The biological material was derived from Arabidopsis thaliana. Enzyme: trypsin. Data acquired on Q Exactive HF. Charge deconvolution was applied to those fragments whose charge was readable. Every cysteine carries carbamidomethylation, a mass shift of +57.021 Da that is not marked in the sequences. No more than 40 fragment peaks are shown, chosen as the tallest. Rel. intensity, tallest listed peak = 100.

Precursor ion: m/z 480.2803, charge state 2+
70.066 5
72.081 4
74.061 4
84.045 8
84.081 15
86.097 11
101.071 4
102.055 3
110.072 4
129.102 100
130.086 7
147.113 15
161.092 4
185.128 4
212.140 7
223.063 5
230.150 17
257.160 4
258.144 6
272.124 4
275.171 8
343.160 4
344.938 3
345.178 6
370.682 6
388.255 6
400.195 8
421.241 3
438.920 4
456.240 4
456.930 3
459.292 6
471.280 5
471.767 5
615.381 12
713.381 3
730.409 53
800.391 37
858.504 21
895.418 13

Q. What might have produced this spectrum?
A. TKN[+0.9840]GVALQK
P(correct): 0.99
Competing matches: none close

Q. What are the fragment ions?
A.
mz,ion
72.081,imm. V
74.061,a(1)
84.045,imm. Q-NH3
84.081,imm. K-NH3
86.097,imm. L/I
101.071,imm. Q
129.102,y(1)-H2O
130.086,y(1)-NH3
147.113,y(1)
185.128,internal AL
212.140,b(2)-H2O
230.150,b(2)
257.160,y(2)-H2O
258.144,y(2)-NH3
272.124,internal N[+0.9840]GV
275.171,y(2)
343.160,internal N[+0.9840]GVA
345.178,b(3)
388.255,y(3)
421.241,y(8)-NH3²⁺
459.292,y(4)
471.767,parent-NH3²⁺
615.381,y(6)
713.381,y(7)-NH3
730.409,y(7)
858.504,y(8)

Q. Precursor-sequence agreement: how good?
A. Theoretical m/z = 480.2796, thus error = +1.4 ppm.

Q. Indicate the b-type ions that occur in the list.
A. b2 and b3.

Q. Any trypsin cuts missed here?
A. 1 (after K2).